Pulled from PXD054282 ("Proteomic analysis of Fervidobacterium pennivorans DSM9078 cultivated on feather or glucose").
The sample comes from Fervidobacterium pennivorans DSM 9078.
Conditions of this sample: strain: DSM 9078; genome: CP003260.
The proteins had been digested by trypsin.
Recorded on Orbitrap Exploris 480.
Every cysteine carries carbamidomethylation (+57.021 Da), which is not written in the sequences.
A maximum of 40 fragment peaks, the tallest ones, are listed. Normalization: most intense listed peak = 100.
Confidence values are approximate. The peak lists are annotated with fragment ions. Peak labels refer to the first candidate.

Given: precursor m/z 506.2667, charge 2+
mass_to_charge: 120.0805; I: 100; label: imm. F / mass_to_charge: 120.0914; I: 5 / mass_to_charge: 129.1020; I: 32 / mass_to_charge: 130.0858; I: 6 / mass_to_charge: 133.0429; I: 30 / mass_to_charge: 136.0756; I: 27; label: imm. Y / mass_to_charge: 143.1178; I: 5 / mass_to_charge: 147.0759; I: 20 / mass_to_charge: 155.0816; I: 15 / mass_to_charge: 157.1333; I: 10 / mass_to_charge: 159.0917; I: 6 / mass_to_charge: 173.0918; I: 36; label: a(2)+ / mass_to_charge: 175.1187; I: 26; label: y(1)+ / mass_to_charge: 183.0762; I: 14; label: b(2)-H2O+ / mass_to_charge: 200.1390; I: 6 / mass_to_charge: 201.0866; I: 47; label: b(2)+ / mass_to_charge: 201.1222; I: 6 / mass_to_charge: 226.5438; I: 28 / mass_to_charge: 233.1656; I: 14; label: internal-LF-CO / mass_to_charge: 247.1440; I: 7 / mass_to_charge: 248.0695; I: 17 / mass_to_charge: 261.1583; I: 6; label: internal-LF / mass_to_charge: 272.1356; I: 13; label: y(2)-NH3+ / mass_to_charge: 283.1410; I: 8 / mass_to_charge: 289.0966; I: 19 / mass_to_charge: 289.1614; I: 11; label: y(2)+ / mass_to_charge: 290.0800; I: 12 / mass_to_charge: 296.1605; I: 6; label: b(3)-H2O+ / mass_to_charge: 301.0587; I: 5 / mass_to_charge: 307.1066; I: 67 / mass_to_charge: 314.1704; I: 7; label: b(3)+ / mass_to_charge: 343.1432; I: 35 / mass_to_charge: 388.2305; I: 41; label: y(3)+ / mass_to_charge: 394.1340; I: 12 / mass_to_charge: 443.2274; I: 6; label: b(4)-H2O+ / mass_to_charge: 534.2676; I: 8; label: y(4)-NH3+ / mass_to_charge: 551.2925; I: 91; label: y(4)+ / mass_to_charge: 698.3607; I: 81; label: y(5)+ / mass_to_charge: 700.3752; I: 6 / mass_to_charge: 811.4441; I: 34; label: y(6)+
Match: EALFYVNR [very strong, 99%]
PTMs: none | Chemical formula: C47H70N12O13 | Calculated mass: 1010.5185 Da | Precursor mass error: +0.3 ppm | Intensity explained: 62% | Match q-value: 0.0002